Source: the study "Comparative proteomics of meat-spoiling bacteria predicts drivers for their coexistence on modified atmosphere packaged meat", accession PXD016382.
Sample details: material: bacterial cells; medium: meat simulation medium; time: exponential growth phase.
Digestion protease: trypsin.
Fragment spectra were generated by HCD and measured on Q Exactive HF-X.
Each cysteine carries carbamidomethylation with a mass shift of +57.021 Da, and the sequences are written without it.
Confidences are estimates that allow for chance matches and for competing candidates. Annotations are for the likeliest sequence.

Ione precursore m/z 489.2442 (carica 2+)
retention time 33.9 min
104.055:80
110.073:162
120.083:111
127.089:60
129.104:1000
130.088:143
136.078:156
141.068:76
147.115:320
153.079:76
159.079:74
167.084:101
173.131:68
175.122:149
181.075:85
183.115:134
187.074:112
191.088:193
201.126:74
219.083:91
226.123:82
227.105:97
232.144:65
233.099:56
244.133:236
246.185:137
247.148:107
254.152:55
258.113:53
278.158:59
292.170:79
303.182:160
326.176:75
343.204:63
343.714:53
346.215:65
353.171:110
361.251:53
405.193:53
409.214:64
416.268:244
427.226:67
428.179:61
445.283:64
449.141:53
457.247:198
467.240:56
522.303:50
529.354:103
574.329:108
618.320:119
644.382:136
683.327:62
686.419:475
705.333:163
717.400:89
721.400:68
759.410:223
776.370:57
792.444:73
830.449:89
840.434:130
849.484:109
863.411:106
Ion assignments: y1 at 175.122, y2 at 232.144, y3 at 303.182, y4 at 416.268, y5 at 529.354, y6 at 644.382, y7 at 759.410, y8 at 830.449, b2 at 219.083, b4 at 449.141, a2 at 191.088, p-CH4SO(2+) at 457.247, immonium M at 104.055
Proposed sequence: M[Oxidation]ADDIIAGR
Conf.: 0.90
Modifications: oxidation on M1
Chemical formula: C39H68N12O15S
Theoretical neutral mass: 976.4648 Da
Precursor error: +9.3 ppm
Intensity explained: 23%
Source protein: 23S rRNA (Guanosine(2251)-2'-O)-methyltransferase RlmB (rlmB, A0A1D2KGZ7)
Species: Brochothrix thermosphacta
Measured neutral mass: 976.474 Da
Residues whose order the peaks leave open: none
Probable second peptide in the scan: ADAFEVAQK [z=2] - y1 at 147.115, b2 at 187.074, b3 at 258.113, y3 at 346.215, y4 at 445.283, y5 at 574.329, y6 at 721.400